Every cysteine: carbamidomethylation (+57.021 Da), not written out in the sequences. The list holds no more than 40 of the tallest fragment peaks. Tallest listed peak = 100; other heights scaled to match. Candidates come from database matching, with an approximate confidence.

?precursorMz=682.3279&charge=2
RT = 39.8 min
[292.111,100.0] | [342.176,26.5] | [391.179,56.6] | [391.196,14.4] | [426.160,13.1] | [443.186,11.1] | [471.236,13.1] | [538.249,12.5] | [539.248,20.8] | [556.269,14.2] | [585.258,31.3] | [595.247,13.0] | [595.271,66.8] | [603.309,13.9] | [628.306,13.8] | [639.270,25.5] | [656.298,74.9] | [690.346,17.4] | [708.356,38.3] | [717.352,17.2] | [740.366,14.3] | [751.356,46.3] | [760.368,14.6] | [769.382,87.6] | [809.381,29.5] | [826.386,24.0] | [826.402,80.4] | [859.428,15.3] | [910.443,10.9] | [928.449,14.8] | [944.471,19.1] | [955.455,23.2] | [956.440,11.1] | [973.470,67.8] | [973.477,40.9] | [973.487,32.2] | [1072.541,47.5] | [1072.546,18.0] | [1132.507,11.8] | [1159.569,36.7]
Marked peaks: [(292.11, "y3"), (342.18, "b3"), (391.18, "y4"), (391.20, "internal-GFVS"), (443.19, "internal-QQDA"), (538.25, "y5"), (585.26, "b5"), (595.27, "y6"), (628.31, "a6"), (639.27, "b6-NH3"), (656.30, "b6"), (690.35, "y7-H2O"), (708.36, "y7"), (769.38, "b7"), (809.38, "b8-NH3"), (826.40, "b8"), (955.46, "b9-H2O"), (956.44, "b9-NH3"), (973.48, "b9"), (1072.54, "b10"), (1159.57, "b11")]
Peptide call: NVQQDALGFVSGE 99%
PTMs: none; Precursor mass error: -0.2 ppm; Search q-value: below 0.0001; Source protein: TonB-dependent outer membrane receptor ChvT (chvT, A0A0H3CCA6); Position in protein: 628-640; Organism: Caulobacter vibrioides; Measured neutral mass: 1362.641 Da; Stretches of unproven order: N1-Q3, Q4-D5, G12-E13

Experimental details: The sample material stems from Caulobacter vibrioides NA1000. Sample conditions: strain: NA1000; medium: PYE. Cleaved with trypsin. Instrument = timsTOF Pro.